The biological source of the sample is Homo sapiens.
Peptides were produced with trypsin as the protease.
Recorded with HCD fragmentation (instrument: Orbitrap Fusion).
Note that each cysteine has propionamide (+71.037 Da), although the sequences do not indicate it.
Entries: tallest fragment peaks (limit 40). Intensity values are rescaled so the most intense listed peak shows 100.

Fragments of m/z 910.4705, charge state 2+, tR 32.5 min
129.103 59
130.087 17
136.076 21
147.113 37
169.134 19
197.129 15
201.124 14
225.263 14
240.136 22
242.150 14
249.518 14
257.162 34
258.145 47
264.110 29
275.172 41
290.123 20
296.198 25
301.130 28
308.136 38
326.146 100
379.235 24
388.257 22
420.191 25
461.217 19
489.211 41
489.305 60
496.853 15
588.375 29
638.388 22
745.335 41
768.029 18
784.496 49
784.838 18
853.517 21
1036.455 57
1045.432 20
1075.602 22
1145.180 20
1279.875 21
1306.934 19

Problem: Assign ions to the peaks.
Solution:
- 147.113: y1+
- 275.172: y2+
- 388.257: y3+
- 489.305: y4+
- 588.375: y5+
- 784.496: y7+
- 326.146: b3+
- 489.211: b4+
- 745.335: b6+
- 1036.455: b8+
- 129.103: y1-H2O+
- 130.087: y1-NH3+
- 257.162: y2-H2O+
- 258.145: y2-NH3+
- 308.136: b3-H2O+
- 461.217: a4+
- 169.134: PV-CO internal
- 197.129: PV internal
- 201.124: VT internal
- 242.150: LQ internal
- 296.198: PVV internal
- 301.130: HY internal
- 420.191: YQQ internal
- 638.388: PVVTLQ internal
- 136.076: imm(Y)

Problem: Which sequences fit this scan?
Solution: STHYQQYQPVVTLQK
Match confidence: firm, 99%

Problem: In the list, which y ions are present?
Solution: y1, y2, y3, y4, y5 and y7.

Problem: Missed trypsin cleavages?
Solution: Zero missed sites.

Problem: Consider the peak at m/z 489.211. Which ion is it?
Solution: mz=489.211; ion=b4+; description=the first 4 residues (STHY), charge 1+